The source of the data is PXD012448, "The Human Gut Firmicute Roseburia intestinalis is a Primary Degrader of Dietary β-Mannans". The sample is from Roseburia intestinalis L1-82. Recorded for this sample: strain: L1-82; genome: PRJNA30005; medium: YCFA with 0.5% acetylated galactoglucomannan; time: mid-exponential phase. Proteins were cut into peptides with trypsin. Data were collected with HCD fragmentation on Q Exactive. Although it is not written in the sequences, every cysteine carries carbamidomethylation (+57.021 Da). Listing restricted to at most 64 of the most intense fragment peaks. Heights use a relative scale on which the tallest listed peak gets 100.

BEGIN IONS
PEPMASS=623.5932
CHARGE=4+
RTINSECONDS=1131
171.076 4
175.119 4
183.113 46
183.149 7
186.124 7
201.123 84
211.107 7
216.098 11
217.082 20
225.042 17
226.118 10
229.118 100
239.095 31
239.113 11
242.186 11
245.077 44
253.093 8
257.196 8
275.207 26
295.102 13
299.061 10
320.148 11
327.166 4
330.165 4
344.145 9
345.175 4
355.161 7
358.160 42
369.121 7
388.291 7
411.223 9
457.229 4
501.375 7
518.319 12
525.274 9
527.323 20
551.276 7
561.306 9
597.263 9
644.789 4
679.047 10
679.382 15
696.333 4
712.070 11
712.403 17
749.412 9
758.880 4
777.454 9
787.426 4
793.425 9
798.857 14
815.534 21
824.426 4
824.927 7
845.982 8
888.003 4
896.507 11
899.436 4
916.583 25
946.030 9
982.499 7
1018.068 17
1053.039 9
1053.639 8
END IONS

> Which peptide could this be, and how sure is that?
LDEVGSVTHDVTGKHTGASVLLKK [99%]

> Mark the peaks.
internal GK (186.124), a2 (201.123), b2-H2O (211.107), internal GAS (216.098), internal DE-CO (217.082), b2 (229.118), internal TH (239.113), internal LK (242.186), internal DE (245.077), internal HD (253.093), y2-H2O (257.196), y2 (275.207), a3 (330.165), internal DEV (344.145), internal GSVT (345.175), b3 (358.160), y3 (388.291), b4 (457.229), y4 (501.375), y10-H2O++ (518.319), y10++ (527.323), y20+++ (679.047), y20+++ isotope (679.382), y21+++ (712.070), y21+++ isotope (712.403), y15++ (777.454), y23+++ (793.425), y8 (815.534), y16++ (845.982), y17++ (896.507), y9 (916.583), y20++ (1018.068), y10 (1053.639)

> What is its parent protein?
Small ribosomal subunit protein uS5 (rpsE, C7GCY7), residues 78 to 101.